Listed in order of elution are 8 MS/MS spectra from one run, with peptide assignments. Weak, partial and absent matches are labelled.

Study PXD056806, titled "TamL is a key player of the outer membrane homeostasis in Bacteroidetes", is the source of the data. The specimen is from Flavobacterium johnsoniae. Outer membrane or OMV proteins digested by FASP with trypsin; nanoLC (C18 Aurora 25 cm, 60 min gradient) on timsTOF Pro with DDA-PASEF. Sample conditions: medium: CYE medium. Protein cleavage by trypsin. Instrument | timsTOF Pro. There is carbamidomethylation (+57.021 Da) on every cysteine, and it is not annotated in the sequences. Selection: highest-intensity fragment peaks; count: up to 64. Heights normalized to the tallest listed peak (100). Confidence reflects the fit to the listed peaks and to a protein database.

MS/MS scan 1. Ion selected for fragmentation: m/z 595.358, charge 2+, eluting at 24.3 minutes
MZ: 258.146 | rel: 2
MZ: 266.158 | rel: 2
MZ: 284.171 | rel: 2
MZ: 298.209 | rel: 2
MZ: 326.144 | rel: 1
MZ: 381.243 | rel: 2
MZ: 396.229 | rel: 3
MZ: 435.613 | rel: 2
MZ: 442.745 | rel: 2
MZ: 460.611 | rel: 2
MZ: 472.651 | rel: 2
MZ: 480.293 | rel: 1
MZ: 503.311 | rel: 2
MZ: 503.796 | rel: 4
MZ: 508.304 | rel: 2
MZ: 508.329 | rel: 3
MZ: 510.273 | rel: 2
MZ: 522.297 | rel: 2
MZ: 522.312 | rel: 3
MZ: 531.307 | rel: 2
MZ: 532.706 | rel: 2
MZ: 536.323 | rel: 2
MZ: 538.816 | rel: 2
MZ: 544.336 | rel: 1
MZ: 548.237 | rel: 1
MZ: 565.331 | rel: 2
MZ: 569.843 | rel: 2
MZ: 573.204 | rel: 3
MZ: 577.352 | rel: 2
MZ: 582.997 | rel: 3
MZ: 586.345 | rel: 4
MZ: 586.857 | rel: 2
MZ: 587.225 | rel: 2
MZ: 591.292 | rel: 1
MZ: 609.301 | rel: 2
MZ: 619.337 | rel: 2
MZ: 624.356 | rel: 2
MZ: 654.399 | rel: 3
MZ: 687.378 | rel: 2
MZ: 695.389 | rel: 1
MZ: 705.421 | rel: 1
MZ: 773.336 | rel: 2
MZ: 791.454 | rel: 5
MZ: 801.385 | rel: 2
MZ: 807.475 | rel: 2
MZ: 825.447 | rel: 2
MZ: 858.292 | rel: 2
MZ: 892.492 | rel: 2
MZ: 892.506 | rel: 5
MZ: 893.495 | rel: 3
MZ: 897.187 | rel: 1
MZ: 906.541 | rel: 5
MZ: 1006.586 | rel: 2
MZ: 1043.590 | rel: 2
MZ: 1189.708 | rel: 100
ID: LALTHSALVHK, probability 99%
Bond coverage: 7 of 10; Residues whose order the peaks leave open: A2-L3, S6-L8
Assigned peaks: 1189.708 [prec]; 892.506 [y8]; 906.541 [b9]; 791.454 [y7]; 586.345 [prec-H2O 2+]; 654.399 [y6]; 508.329 [a5]; 396.229 [y7 2+]; 284.171 [y2]; 522.297 [b10 2+]; 538.816 [y10 2+]; 1043.590 [b10]; 381.243 [b4-H2O]; 298.209 [b3]; 536.323 [b5]; 807.475 [b8]

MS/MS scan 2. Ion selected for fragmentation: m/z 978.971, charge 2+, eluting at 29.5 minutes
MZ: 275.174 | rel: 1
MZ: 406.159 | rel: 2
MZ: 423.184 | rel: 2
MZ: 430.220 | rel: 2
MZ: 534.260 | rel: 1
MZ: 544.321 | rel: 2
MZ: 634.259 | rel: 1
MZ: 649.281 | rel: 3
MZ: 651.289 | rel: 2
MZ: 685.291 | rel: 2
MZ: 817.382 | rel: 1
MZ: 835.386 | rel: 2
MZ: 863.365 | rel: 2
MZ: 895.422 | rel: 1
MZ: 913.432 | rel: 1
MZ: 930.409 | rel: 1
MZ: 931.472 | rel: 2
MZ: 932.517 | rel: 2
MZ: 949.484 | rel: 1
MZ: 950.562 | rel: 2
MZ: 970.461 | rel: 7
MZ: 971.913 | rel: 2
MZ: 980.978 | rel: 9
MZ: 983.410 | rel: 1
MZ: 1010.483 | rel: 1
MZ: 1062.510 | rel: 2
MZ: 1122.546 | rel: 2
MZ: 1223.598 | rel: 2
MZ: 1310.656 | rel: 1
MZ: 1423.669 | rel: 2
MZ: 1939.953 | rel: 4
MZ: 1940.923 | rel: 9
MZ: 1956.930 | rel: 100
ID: EFEKDSVINQNNYTQK, probability 90%
Bond coverage: 6 of 15; Residues whose order the peaks leave open: E1-E3, S6-V7, I8-N9, Q10-T14, Q15-K16
Assigned peaks: 1956.930 [prec]; 970.461 [prec-NH3 2+]; 649.281 [b5]; 1122.546 [y9]; 835.386 [b7]; 406.159 [b3]; 1423.669 [y12]; 1062.510 [b9]; 895.422 [y7]; 534.260 [b4]; 817.382 [b7-H2O]; 275.174 [y2]

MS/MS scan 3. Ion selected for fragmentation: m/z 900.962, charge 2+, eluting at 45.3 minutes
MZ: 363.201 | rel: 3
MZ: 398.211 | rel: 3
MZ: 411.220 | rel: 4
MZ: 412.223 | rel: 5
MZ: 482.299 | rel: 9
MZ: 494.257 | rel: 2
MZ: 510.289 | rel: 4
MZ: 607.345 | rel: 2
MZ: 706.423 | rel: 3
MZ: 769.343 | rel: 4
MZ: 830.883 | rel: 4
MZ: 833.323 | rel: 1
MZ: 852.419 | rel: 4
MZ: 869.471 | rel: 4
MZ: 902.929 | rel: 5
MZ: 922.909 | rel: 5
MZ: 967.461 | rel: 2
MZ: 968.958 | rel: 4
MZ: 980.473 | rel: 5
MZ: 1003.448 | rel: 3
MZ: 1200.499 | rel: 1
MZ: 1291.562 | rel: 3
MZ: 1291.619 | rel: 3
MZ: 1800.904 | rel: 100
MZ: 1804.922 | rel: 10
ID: VPEALPVDM[+15.9949]PSSTVQSK, probability 90%
Bond coverage: 3 of 16; Residues whose order the peaks leave open: V1-L5, V7-D8, M9-K17
Assigned peaks: 1800.904 [prec]; 482.299 [a5]; 980.473 [y9]; 510.289 [b5]; 1291.619 [y12]; 607.345 [b6]

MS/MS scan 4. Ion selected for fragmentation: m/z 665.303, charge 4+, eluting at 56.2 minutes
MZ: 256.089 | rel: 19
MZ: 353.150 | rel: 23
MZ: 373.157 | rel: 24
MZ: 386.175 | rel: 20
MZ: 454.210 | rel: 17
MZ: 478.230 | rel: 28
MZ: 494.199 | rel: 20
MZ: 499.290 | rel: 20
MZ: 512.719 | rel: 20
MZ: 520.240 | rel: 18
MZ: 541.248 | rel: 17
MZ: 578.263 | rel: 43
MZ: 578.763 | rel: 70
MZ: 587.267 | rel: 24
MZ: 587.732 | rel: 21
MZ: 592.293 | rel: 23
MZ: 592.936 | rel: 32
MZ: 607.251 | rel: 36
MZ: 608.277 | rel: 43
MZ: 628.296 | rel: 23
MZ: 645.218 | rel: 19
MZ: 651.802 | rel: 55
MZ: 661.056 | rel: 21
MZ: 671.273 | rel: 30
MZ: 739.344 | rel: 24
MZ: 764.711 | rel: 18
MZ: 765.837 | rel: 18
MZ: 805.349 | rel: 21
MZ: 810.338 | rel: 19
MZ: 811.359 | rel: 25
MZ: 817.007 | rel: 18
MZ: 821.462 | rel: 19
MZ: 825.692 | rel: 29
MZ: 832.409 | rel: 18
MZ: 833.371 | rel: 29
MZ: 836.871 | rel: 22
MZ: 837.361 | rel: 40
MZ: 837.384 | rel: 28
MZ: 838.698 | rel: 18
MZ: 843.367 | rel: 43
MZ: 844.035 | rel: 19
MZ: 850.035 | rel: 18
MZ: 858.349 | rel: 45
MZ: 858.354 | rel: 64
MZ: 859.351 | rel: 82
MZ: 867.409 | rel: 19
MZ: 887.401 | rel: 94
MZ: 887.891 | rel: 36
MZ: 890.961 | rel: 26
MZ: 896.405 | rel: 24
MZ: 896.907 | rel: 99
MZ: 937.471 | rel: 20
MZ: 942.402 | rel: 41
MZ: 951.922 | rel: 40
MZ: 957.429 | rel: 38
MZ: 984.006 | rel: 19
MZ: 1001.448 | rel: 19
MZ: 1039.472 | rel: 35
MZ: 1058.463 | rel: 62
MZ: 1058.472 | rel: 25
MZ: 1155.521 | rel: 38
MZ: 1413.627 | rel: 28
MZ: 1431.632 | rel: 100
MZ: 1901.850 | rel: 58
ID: LGGSYFNQTASTEFPTVGGHDAMDR, probability 90%
Bond coverage: 10 of 24; Residues whose order the peaks leave open: L1-Y5, F6-N7, T9-T12, G18-H20, D21-R25
Assigned peaks: 1431.632 [y13]; 887.401 [y17-H2O 2+]; 858.354 [y8]; 1901.850 [y18-H2O]; 651.802 [y12 2+]; 578.263 [y11 2+]; 837.361 [y16-NH3 2+]; 951.922 [y18-NH3 2+]; 957.429 [y9]; 1155.521 [y11]; 607.251 [y5]; 887.891 [y17-NH3 2+]; 1413.627 [y13-H2O]; 478.230 [b5]; 1058.472 [y10]; 896.405 [y17 2+]; 739.344 [b7]; 836.871 [y16-H2O 2+]; 661.056 [prec-NH3 4+]; 867.409 [b8]

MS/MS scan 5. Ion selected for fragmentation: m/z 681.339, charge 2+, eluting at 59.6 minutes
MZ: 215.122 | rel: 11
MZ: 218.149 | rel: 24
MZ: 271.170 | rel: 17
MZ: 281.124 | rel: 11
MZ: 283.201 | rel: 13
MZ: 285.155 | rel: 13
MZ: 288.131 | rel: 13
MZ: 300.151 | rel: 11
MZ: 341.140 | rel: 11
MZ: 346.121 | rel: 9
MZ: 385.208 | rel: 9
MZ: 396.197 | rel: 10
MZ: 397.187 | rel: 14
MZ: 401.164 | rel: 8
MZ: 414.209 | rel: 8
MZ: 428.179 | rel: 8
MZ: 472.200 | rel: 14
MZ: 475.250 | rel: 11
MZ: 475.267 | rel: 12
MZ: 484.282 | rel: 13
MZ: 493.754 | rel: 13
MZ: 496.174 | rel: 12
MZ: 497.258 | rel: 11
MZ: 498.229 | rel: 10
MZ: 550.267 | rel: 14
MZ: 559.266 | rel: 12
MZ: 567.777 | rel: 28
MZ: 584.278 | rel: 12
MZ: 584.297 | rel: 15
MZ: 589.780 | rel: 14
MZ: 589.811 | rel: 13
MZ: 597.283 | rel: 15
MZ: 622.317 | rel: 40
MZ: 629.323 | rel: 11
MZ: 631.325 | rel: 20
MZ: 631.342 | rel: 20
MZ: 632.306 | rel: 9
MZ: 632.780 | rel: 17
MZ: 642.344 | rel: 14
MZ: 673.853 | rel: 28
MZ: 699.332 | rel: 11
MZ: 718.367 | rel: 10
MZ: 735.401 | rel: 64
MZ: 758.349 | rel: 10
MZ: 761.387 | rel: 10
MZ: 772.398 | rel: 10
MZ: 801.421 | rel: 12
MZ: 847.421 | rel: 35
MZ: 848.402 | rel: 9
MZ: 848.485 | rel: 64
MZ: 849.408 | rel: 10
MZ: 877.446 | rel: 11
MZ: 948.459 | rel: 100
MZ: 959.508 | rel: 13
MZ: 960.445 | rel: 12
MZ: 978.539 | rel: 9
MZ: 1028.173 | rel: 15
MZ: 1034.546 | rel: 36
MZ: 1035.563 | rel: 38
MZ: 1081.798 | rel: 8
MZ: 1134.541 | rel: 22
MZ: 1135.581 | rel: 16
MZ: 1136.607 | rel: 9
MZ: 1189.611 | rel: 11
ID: LNWTSEEVDLR, probability 90%
Bond coverage: 4 of 10; Residues whose order the peaks leave open: L1-N2, S5-E6, E7-R11
Assigned peaks: 948.459 [y8]; 847.421 [y7]; 567.777 [y9 2+]; 1134.541 [y9]; 631.342 [y5]; 397.187 [b3-NH3]; 484.282 [y4-H2O]; 584.278 [b5-H2O]; 559.266 [y9-NH3 2+]; 497.258 [b4-H2O]; 396.197 [b3-H2O]; 498.229 [b4-NH3]; 414.209 [b3]

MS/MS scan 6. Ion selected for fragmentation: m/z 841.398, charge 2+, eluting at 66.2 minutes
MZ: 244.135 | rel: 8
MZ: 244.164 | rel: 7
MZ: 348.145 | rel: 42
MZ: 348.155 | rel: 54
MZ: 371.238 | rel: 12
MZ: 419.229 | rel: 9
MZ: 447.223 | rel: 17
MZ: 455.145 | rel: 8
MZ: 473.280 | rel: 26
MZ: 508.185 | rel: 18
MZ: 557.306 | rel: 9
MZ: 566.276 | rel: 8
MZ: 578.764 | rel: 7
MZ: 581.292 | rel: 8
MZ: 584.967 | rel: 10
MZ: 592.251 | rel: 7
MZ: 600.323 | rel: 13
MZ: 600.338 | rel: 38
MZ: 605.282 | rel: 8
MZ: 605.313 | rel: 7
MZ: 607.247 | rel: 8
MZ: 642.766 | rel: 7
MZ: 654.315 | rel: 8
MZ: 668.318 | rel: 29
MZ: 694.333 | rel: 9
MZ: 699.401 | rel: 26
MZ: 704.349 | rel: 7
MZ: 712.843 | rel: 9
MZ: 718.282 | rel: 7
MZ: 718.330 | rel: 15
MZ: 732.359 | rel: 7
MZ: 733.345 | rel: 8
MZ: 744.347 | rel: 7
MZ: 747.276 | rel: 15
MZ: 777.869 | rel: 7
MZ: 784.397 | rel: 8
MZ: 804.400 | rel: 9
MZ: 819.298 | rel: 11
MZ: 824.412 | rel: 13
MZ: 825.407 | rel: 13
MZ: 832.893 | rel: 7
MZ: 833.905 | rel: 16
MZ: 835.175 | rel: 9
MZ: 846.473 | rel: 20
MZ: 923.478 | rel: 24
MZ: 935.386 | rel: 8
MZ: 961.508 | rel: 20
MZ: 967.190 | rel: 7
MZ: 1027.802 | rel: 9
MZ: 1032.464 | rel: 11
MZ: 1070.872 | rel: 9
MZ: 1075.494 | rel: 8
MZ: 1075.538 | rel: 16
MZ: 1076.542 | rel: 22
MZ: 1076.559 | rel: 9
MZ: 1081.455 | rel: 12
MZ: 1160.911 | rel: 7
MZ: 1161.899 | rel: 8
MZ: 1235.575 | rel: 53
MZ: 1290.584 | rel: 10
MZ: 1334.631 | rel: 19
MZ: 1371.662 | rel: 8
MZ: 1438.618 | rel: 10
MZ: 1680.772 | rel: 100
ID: FAEVCNDFVGADLPK, probability 99%
Bond coverage: 9 of 14; Residues whose order the peaks leave open: F1-A2, G10-L13, P14-K15
Assigned peaks: 348.155 [b3]; 1235.575 [y11]; 600.338 [y6]; 699.401 [y7]; 961.508 [y9]; 846.473 [y8]; 1334.631 [y12]; 447.223 [b4]; 1075.538 [y10]; 819.298 [b7-NH3]; 1438.618 [b13]; 419.229 [a4]; 607.247 [b5]; 832.893 [prec-NH3 2+]; 244.164 [y2]; 732.359 [y13 2+]

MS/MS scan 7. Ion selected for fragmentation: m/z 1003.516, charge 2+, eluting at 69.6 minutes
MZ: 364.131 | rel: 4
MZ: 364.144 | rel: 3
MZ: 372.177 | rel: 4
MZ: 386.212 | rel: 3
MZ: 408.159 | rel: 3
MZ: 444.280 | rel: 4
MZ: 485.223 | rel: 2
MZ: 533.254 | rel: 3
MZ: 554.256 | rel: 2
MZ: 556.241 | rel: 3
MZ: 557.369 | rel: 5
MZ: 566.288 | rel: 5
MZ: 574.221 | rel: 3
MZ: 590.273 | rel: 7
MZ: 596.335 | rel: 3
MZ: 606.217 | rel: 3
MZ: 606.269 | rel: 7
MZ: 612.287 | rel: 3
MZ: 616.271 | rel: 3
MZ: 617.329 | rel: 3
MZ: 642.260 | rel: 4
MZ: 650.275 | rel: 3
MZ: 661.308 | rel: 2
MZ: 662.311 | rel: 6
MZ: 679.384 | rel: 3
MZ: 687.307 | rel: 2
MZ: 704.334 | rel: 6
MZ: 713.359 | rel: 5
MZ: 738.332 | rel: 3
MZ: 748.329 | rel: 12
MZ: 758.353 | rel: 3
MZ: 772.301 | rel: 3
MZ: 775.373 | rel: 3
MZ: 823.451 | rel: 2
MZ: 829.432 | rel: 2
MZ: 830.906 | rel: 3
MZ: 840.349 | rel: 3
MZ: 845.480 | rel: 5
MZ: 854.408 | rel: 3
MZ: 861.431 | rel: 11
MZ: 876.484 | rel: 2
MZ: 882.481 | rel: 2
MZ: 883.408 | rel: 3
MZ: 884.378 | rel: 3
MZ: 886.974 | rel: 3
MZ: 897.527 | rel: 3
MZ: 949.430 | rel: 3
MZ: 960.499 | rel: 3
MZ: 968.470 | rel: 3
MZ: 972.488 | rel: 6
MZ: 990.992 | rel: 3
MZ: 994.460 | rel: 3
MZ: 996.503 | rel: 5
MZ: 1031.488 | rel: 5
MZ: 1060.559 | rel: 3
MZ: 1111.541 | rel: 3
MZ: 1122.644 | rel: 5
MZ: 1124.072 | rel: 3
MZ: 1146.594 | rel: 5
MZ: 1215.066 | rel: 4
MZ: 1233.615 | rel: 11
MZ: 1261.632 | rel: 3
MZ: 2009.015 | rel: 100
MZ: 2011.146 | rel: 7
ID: AYEIEMFPKPNELPVTK, probability 90%
Bond coverage: 5 of 16; Residues whose order the peaks leave open: A1-E3, I4-E5, M6-F7, P8-E12, P14-K17
Assigned peaks: 606.269 [b5]; 1122.644 [y10]; 557.369 [y5]; 444.280 [y4]; 364.144 [b3]; 884.378 [b7]
Another precursor seems to contribute: GFANSNLASSVVLSAGM[+15.9949]NPR/2 at m/z 1004.51, with 386.212 [y3]; 704.334 [b7]; 949.430 [b10]; 1233.615 [y12]

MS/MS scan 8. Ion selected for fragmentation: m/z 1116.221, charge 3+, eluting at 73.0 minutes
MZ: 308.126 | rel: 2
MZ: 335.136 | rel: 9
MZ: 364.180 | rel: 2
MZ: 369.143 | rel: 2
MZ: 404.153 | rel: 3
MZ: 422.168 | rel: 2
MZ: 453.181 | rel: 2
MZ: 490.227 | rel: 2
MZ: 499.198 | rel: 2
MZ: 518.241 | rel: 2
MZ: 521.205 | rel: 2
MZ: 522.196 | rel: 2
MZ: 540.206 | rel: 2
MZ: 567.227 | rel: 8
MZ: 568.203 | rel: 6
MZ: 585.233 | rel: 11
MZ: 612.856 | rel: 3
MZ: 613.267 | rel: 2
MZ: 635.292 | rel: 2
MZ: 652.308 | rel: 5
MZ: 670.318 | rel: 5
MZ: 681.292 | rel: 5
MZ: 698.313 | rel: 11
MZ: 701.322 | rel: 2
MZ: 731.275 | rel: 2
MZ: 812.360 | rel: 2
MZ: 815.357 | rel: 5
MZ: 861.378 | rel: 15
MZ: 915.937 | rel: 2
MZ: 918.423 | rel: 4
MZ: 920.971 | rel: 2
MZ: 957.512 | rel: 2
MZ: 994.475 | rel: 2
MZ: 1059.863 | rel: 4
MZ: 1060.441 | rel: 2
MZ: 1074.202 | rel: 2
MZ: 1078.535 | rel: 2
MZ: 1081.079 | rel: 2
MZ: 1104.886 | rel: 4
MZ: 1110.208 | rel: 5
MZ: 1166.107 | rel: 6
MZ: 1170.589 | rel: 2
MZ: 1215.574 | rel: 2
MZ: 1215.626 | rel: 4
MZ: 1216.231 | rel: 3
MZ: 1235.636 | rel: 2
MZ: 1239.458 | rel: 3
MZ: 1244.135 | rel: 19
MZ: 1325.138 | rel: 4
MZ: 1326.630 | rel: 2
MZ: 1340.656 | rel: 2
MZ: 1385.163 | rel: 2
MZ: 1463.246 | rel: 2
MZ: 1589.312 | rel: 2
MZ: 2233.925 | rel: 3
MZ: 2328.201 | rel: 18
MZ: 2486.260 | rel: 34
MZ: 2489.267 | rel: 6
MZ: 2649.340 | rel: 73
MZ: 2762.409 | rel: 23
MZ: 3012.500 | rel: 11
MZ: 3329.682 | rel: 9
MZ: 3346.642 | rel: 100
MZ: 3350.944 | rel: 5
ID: NGYSYIYGTGDAATVLYAEDKYDITKEVVK, probability 60%
Assigned peaks: 3346.642 [prec]; 2649.340 [y24]; 2486.260 [y23]; 2762.409 [y25]; 2328.201 [y21]; 861.378 [b7]; 585.233 [b5]; 3012.500 [y27]; 698.313 [b6]; 335.136 [b3]; 567.227 [b5-H2O]; 568.203 [b5-NH3]; 681.292 [b6-NH3]; 670.318 [a6]; 1110.208 [prec-H2O 3+]; 404.153 [b4-H2O]; 1463.246 [y26 2+]; 308.126 [int GYS]; 422.168 [b4]